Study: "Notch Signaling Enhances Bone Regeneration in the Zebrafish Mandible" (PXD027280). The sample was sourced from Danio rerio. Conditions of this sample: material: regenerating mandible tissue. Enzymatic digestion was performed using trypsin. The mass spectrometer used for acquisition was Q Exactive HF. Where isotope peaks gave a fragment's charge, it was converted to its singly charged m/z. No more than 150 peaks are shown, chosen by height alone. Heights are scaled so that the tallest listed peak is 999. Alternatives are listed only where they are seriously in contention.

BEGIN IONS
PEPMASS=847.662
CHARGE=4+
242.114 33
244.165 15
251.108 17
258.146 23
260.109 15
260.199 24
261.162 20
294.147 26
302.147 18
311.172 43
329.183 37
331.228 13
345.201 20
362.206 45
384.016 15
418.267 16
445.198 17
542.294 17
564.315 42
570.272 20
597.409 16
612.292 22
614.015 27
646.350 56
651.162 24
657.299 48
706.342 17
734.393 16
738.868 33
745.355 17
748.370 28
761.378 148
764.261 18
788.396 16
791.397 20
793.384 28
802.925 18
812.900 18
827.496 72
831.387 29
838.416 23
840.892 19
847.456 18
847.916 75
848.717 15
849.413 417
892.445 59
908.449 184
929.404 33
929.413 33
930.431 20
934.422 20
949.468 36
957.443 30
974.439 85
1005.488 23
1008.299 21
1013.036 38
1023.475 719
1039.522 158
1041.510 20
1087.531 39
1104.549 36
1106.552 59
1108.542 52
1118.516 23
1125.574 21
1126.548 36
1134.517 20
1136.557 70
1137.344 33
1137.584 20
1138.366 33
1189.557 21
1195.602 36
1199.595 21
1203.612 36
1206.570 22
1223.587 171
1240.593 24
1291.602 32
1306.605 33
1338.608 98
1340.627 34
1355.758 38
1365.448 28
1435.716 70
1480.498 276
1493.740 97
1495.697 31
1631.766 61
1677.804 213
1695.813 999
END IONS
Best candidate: QTVVNSC[+57.0215]GTVGLVHAVANNQDSIDFDNNSALK
How sure: 90%
Molecular formula: C141H227N43O52S | Share of listed intensity explained: 31% | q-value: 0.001 | Source protein: Ubiquitin carboxyl-terminal hydrolase (uchl1, Q7ZTI4) | Protein's organism: Danio rerio | Observed mass: 3386.619 Da | Residues whose order the peaks leave open: Q1-V3, V4-N5, S6-Q20, L31-K32
Ion assignments: 1023.475 y9, 908.449 y8, 1223.587 y11, 761.378 y7, 1338.608 y12, 1136.557 y10, 1435.716 b14-NH3, 646.350 y6, 311.172 b3-H2O, 329.183 b3, 1126.548 b22 2+, 949.468 y27 3+, 929.413 b9-H2O, 1240.593 b24 2+, 260.199 y2, 258.146 y5-NH3 2+, 612.292 y11 2+, 1206.570 y11-NH3, 802.925 b16-H2O 2+, 542.294 b5, 418.267 y4, 331.228 y3